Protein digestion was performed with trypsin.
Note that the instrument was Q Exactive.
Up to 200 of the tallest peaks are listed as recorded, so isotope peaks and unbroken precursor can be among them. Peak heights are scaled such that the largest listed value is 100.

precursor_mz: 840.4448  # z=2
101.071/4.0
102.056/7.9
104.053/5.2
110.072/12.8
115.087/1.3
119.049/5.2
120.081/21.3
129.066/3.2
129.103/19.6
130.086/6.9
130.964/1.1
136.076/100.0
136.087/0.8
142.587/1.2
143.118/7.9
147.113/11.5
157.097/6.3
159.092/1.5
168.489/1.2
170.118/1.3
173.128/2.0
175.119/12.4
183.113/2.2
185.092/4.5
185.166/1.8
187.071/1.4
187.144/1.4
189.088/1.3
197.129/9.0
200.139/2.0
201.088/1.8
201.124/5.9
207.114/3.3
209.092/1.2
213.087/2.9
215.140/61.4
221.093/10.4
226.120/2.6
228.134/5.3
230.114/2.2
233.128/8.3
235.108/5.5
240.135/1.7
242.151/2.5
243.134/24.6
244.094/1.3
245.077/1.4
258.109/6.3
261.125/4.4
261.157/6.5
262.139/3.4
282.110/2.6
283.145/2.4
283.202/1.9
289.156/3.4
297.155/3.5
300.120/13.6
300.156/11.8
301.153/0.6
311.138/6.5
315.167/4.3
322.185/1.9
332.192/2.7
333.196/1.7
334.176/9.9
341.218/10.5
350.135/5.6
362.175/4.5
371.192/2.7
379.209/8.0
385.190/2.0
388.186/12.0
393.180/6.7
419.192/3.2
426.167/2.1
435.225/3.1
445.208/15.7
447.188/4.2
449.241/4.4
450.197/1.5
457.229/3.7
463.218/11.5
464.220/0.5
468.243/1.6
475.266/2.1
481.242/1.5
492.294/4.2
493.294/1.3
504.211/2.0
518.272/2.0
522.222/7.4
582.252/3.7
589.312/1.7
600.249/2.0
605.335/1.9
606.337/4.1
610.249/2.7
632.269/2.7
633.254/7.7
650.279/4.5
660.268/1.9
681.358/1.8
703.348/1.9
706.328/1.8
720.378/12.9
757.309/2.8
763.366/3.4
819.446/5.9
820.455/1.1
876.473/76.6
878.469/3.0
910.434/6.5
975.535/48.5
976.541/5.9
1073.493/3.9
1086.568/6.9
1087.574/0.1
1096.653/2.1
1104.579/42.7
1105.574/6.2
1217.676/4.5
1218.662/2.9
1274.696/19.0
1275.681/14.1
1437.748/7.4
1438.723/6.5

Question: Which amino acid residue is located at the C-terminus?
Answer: R (arginine).

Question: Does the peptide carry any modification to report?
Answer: No, there is none to report.

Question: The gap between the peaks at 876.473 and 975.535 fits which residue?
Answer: They sit 99.062 apart, and that matches valine (V) (residue mass 99.068).

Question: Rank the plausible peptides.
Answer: EIYGLEVGVNNLGFR
Match confidence: 0.99

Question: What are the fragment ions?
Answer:
102.06: a1
120.08: immonium F
129.10: int VG-CO
136.08: immonium Y
157.10: int VG
175.12: y1
200.14: int NL-CO
215.14: a2
221.09: int YG
228.13: int NL
243.13: b2
300.16: int GLE
322.19: y2
334.18: int IYG
379.21: y3
388.19: b3-H2O
435.23: a4
445.21: b4-H2O
463.22: b4
464.22: b4 13C
475.27: y4-NH3
492.29: y4
493.29: y4 13C
589.31: y5-NH3
606.34: y5
703.35: y6-NH3
720.38: y6
819.45: y7
820.46: y7 13C
876.47: y8
975.54: y9
976.54: y9 13C
1086.57: y10-H2O
1087.57: y10-H2O 13C
1104.58: y10
1105.57: y10 13C
1217.68: y11
1274.70: y12
1437.75: y13

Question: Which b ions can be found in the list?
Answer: b2 and b4.

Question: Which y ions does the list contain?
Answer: y1, y2, y3, y4, y5, y6, y7, y8, y9, y10, y11, y12 and y13.

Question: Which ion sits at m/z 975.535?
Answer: For m/z 975.535, the assignment is y9: the last 9 residues (VGVNNLGFR), charge 1+.

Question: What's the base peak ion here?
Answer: The ion observed at m/z 136.076 is immonium Y. It represents the immonium ion of tyrosine.